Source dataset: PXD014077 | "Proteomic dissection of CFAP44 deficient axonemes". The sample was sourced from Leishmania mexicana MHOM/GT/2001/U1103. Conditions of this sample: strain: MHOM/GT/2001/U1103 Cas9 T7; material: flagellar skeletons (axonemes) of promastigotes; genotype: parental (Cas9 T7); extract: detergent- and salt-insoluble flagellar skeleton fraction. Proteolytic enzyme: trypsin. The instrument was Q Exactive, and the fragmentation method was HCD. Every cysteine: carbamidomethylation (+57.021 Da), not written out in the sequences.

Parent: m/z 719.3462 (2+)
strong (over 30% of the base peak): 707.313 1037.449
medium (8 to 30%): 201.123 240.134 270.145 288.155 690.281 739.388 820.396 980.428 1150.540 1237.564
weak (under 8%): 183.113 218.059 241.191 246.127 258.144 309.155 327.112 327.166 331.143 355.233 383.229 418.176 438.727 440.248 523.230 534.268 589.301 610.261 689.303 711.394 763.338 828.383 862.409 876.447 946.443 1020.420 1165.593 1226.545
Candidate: SLSLGCLPSCTSR (99%)
Modifications: only the fixed ones
Elemental formula: C57H100N18O21S2
Calculated monoisotopic mass: 1436.6752 Da
Mass error: +1.9 ppm
Share of listed intensity explained: 85%
Bonds covered: 8 of 12
Source protein: Cilia- and flagella-associated protein 43 (LMXM_30_3150, E9B2B6)
Position in protein: 264-276
Annotation: 183.11 -> b2-H2O; 201.12 -> b2; 218.06 -> internal GC; 240.13 -> internal SLG-H2O; 258.14 -> internal SLG; 270.15 -> b3-H2O; 288.16 -> b3; 331.14 -> internal LGC; 383.23 -> b4-H2O; 418.18 -> internal SLGC; 440.25 -> b5-H2O; 523.23 -> y4; 610.26 -> y5; 689.30 -> y6-H2O; 690.28 -> y6-NH3; 707.31 -> y6; 820.40 -> y7; 980.43 -> y8; 1020.42 -> y9-NH3; 1037.45 -> y9; 1150.54 -> y10; 1237.56 -> y11